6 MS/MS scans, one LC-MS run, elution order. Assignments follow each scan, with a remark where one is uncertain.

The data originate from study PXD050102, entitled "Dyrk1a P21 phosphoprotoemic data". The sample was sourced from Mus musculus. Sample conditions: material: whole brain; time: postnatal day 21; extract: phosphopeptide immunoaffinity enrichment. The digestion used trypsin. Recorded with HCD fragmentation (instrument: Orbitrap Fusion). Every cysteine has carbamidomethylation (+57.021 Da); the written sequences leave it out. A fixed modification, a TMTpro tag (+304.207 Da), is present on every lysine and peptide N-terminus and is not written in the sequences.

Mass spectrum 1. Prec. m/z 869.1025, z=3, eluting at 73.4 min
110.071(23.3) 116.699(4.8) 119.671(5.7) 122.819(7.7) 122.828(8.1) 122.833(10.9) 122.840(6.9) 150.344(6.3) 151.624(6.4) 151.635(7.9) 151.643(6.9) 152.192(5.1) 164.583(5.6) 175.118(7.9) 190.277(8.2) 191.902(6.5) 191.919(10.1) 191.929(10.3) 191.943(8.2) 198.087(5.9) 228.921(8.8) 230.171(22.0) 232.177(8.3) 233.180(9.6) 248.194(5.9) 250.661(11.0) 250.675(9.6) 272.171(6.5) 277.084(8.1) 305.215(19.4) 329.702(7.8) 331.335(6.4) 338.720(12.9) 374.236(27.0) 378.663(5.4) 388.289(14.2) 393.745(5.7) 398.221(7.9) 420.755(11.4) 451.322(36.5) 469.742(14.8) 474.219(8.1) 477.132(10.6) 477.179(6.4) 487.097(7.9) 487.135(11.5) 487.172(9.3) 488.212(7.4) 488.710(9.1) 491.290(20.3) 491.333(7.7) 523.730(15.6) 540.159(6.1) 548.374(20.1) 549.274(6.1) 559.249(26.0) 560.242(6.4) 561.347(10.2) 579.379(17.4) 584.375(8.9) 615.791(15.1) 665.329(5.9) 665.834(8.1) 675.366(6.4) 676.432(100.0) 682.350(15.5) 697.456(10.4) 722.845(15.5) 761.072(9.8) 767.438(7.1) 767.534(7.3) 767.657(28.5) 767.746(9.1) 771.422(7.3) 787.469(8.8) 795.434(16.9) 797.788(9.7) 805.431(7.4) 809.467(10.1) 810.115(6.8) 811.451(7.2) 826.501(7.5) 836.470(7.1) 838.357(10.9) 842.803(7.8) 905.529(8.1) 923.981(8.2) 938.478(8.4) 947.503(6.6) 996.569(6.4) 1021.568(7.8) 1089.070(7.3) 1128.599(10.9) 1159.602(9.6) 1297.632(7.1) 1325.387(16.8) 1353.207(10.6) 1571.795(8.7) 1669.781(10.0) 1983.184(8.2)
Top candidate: S[Phospho]PLIESTANM[Oxidation]ENNQPQK
Conf.: high
Ion assignments: 305.22 -> tag ion, 338.72 -> y3^2, 451.32 -> y1, 579.38 -> y2, 584.38 -> b3-H3PO4, 676.43 -> y3, 682.35 -> b3, 697.46 -> b4-H3PO4, 767.44 -> a4, 787.47 -> y4-NH3, 795.43 -> b4, 826.50 -> b5-H3PO4, 1297.63 -> b9

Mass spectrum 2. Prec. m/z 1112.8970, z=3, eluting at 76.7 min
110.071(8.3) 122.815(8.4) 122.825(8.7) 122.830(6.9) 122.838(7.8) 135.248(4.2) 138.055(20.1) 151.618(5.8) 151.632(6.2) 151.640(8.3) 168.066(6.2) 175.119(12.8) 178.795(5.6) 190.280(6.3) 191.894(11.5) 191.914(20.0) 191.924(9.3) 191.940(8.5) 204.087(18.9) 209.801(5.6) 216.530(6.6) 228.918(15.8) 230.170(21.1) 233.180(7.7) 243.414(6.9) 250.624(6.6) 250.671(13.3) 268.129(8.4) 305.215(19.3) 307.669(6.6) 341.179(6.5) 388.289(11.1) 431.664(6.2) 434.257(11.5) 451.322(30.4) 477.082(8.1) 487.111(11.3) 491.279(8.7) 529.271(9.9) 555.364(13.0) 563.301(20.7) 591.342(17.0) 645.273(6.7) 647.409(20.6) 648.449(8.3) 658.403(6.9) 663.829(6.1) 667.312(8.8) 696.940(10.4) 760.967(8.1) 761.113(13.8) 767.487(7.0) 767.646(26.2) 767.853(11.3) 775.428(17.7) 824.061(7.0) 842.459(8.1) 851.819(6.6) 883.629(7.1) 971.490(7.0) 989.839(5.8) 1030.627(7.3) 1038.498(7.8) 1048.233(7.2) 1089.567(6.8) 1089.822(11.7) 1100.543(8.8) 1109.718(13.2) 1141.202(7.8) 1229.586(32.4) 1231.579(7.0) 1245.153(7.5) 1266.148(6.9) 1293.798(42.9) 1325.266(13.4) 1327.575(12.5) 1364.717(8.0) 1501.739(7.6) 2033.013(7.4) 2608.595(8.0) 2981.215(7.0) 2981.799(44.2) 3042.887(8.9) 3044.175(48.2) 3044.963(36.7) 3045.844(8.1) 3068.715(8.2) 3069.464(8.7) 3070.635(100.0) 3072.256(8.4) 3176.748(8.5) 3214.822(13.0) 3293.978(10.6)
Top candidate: EEPLS[Phospho]EEEPCTSTAVPSPEKK
Conf.: very high
Ion assignments: 305.22 -> tag ion, 434.26 -> b1, 451.32 -> y1, 555.36 -> y4^2, 563.30 -> b2, 647.41 -> y6^2, 696.94 -> y7^2, 842.46 -> b5-H3PO4, 883.63 -> y2, 1100.54 -> b7-H3PO4, 1109.72 -> y4, 1229.59 -> b8-H3PO4, 1293.80 -> y6, 1327.58 -> b8

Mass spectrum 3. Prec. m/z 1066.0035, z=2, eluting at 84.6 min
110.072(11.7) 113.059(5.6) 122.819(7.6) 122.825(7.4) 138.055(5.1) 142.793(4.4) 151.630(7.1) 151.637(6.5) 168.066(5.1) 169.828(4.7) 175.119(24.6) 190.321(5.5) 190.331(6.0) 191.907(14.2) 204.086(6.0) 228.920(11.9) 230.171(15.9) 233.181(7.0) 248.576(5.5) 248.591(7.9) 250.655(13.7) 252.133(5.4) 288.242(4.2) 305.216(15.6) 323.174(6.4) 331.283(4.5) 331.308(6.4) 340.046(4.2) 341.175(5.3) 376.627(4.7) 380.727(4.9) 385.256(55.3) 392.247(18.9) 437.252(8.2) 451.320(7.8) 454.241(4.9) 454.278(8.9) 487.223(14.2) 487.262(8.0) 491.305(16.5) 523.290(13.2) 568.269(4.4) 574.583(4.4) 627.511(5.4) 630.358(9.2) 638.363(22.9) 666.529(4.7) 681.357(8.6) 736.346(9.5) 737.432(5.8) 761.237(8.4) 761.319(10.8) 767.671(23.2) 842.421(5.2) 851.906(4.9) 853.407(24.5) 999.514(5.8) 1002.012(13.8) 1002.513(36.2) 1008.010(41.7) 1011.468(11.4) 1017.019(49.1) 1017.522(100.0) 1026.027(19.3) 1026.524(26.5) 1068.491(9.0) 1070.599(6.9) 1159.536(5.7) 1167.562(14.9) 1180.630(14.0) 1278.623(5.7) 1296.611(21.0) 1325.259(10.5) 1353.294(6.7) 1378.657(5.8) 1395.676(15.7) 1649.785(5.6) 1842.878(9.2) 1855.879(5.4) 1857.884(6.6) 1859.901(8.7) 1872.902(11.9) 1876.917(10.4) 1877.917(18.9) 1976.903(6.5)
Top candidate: SMGTGDSAGVEVPSS[Phospho]PLR
Conf.: very high
Ion assignments: 175.12 -> y1, 305.22 -> tag ion, 385.26 -> y3, 392.25 -> b1, 454.28 -> y4-H3PO4, 523.29 -> b2, 638.36 -> y6-H3PO4, 681.36 -> b4, 736.35 -> y6, 737.43 -> y7-H3PO4, 853.41 -> b6, 1011.47 -> b8, 1017.02 -> precursor-H3PO4^2, 1017.52 -> precursor-H3PO4^2 13C, 1068.49 -> b9, 1167.56 -> b10, 1180.63 -> y12-H3PO4, 1278.62 -> y12, 1296.61 -> b11, 1395.68 -> b12

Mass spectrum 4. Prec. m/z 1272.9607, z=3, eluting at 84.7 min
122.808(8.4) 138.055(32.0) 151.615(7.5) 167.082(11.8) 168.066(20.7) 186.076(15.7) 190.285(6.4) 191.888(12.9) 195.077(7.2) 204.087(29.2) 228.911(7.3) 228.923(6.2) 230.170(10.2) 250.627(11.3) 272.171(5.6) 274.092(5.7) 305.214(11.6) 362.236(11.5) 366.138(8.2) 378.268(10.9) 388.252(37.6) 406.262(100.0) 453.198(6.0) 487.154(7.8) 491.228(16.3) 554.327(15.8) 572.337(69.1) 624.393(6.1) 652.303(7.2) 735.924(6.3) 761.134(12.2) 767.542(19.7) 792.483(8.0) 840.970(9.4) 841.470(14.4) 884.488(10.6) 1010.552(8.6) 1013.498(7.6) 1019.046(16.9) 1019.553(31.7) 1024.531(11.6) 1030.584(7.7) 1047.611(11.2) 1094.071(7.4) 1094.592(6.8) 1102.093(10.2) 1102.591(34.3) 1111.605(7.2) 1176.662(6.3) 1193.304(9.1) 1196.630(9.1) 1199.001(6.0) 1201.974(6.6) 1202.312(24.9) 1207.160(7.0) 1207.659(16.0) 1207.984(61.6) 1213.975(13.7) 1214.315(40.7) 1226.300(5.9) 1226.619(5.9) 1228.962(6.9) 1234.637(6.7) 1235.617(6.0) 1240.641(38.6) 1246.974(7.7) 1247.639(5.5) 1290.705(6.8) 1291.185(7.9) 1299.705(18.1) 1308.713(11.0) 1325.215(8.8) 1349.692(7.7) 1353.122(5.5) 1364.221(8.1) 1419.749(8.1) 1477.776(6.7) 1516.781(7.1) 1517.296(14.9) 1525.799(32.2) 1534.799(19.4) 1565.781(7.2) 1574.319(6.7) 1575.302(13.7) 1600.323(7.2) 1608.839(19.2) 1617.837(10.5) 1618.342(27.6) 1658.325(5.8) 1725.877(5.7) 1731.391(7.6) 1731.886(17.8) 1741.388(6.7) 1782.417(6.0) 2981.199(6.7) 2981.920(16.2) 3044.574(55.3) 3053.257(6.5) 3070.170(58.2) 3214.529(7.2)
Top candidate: TPS[Phospho]PPEEPSPLPS[Phospho]PTASPNHTLAPASPAPVRPR
Conf.: moderate
Not ruled out: T[Phospho]PSPPEEPSPLPS[Phospho]PTASPNHTLAPASPAPVRPR (very low)
These differ only in where the modification sits.
Ion assignments (first sequence): 272.17 -> y2, 305.21 -> tag ion, 378.27 -> a1, 406.26 -> b1, 453.20 -> internal PPEE, 572.34 -> b3-H3PO4, 624.39 -> y5, 652.30 -> b3-H2O, 792.48 -> y7, 840.97 -> y16^2, 841.47 -> y16^2 13C, 884.49 -> y17^2, 1010.55 -> y20-NH3^2, 1019.05 -> y20^2, 1019.55 -> y20^2 13C, 1024.53 -> b7-H3PO4, 1030.58 -> y10-NH3, 1047.61 -> y10, 1102.09 -> y22-H3PO4^2, 1207.16 -> y24-H3PO4^2, 1207.66 -> y24-H3PO4^2 13C, 1247.64 -> y24-NH3^2, 1565.78 -> y30-NH3^2

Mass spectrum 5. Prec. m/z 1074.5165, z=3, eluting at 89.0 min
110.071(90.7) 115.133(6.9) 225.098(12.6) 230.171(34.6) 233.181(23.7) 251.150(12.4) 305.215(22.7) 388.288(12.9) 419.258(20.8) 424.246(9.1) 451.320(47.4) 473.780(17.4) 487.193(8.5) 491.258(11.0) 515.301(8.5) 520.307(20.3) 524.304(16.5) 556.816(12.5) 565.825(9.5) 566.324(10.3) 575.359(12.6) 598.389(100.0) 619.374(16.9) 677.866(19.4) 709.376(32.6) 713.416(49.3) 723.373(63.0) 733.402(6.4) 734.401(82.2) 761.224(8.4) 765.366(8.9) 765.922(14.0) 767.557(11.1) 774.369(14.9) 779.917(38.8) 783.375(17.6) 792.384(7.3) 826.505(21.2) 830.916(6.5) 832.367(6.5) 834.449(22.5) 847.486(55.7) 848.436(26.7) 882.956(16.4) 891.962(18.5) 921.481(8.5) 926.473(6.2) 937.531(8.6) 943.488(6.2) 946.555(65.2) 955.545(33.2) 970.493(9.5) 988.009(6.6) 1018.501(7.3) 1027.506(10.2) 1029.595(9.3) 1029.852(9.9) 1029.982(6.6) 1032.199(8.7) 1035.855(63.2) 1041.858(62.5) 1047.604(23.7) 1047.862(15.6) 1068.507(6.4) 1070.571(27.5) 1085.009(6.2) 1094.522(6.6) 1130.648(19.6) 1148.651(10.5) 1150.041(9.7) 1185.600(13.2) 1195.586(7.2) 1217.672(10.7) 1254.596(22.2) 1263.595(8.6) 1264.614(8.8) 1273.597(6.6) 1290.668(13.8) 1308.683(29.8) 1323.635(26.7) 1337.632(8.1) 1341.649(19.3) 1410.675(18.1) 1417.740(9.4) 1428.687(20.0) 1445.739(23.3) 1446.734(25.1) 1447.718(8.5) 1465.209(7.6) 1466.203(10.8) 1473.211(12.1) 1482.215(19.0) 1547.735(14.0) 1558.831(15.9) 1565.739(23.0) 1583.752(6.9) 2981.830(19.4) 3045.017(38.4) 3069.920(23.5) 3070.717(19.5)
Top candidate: NTVDLVTTCHIHSS[Phospho]SDDEIDFK
Conf.: moderate
Not ruled out: NTVDLVTTCHIHSSS[Phospho]DDEIDFK (very low); NTVDLVTTCHIHS[Phospho]SSDDEIDFK (very low)
These differ only in where the modification sits.
Ion assignments (first sequence): 110.07 -> immonium H, 225.10 -> internal HS, 251.15 -> internal HI, 305.22 -> tag ion, 419.26 -> b1, 451.32 -> y1, 520.31 -> b2, 598.39 -> y2, 619.37 -> b3, 713.42 -> y3, 723.37 -> b10^2, 734.40 -> b4, 779.92 -> b11^2, 783.38 -> y11-H3PO4^2, 826.51 -> y4, 832.37 -> y11^2, 847.49 -> b5, 882.96 -> b13-H2O^2, 891.96 -> b13^2, 926.47 -> b14-H3PO4^2, 937.53 -> y5-H2O, 946.56 -> b6, 955.55 -> y5, 1027.51 -> b16-H3PO4^2, 1029.60 -> b7-H2O, 1041.86 -> precursor-H3PO4^3, 1047.60 -> b7, 1068.51 -> precursor-H2O^3, 1070.57 -> y6, 1085.01 -> b17-H3PO4^2, 1130.65 -> b8-H2O, 1148.65 -> b8, 1185.60 -> y7, 1195.59 -> y18-H3PO4^2, 1263.60 -> b20-H3PO4^2, 1290.67 -> b9-H2O, 1308.68 -> b9, 1341.65 -> y9-H3PO4, 1417.74 -> a10, 1445.74 -> b10, 1446.73 -> b10 13C, 1558.83 -> b11, 1565.74 -> y11-H3PO4

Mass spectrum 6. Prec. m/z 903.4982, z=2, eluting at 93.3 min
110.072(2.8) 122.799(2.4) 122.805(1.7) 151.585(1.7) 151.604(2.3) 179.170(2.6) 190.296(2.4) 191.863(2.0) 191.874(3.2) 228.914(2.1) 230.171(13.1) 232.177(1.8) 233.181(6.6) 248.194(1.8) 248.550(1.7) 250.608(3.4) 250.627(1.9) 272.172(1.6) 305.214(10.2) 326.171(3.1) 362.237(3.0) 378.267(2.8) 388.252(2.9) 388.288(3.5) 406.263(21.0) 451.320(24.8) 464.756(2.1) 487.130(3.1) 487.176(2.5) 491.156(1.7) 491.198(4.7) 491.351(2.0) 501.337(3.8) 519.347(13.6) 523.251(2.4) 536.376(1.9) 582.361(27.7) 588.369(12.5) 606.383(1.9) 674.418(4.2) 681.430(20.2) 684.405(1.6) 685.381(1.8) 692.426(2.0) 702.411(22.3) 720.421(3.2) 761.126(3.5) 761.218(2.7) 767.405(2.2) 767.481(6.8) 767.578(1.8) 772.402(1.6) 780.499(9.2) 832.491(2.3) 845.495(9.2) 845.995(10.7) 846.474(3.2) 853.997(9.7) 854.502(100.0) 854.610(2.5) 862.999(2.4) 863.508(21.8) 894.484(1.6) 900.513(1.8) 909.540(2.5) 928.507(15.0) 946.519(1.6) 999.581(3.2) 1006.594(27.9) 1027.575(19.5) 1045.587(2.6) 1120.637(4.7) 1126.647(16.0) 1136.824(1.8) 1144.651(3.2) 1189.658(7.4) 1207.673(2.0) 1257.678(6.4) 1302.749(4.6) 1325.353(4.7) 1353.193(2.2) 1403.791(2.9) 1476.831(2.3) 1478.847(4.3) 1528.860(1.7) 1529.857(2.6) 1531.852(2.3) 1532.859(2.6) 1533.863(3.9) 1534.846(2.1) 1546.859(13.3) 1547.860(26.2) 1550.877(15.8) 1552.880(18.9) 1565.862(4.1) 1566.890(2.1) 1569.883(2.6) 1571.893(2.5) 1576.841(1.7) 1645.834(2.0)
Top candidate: TIS[Phospho]NPEVVMK
Conf.: very high
Ion assignments: 305.21 -> tag ion, 326.17 -> internal PEV, 378.27 -> a1, 406.26 -> b1, 451.32 -> y1, 491.35 -> a2, 501.34 -> b2-H2O, 519.35 -> b2, 582.36 -> y2, 588.37 -> b3-H3PO4, 681.43 -> y3, 702.41 -> b4-H3PO4, 780.50 -> y4, 854.50 -> precursor-H3PO4^2, 894.48 -> precursor-H2O^2, 909.54 -> y5, 928.51 -> b6-H3PO4, 1006.59 -> y6, 1027.58 -> b7-H3PO4, 1120.64 -> y7, 1126.65 -> b8-H3PO4, 1189.66 -> y8-H3PO4, 1257.68 -> b9-H3PO4, 1302.75 -> y9-H3PO4